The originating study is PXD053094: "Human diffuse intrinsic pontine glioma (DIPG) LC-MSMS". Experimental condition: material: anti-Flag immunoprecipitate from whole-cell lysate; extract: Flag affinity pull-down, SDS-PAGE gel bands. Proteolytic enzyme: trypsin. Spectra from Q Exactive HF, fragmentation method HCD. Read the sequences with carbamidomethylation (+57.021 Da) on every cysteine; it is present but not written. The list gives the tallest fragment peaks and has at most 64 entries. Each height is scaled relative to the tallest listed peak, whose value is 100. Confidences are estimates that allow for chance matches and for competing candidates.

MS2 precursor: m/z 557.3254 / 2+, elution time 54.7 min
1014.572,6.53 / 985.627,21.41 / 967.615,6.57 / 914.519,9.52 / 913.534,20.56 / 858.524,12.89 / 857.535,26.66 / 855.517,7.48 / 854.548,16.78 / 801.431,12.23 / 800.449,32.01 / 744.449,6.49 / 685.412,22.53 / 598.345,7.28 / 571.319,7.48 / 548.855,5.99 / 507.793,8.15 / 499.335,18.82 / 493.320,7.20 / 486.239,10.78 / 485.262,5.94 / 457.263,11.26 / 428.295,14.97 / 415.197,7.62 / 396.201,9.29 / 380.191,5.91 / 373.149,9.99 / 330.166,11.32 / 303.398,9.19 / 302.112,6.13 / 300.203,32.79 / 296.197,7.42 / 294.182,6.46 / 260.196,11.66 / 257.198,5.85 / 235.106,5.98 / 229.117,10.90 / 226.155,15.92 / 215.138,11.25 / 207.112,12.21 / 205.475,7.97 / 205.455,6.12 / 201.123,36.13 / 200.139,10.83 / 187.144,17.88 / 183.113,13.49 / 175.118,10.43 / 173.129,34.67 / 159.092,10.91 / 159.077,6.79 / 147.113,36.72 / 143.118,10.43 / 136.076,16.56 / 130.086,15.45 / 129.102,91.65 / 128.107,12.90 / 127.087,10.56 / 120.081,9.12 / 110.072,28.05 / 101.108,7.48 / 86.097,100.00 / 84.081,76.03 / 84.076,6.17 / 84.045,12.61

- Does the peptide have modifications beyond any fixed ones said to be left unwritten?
  No reportable modification.

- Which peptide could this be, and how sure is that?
  VTEVHFLLR
Confidence: very likely, 95%
Competing matches: nothing close

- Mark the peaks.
  86.097 = imm L/I | 201.123 = b2 | 173.129 = a2 | 110.072 = imm H | 685.412 = y5 | 913.534 = y7 | 183.113 = b2-H2O | 84.045 = imm E-H2O | 330.166 = b3 | 457.263 = y7++ | 175.118 = y1 | 120.081 = imm F | 507.793 = y8++ | 1014.572 = y8

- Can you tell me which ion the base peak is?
  The ion observed at m/z 86.097 is imm L/I. It represents the immonium ion of leucine or isoleucine.

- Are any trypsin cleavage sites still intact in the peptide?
  The peptide contains none.

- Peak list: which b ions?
  b2 and b3.

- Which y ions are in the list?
  y1, y5, y7 and y8.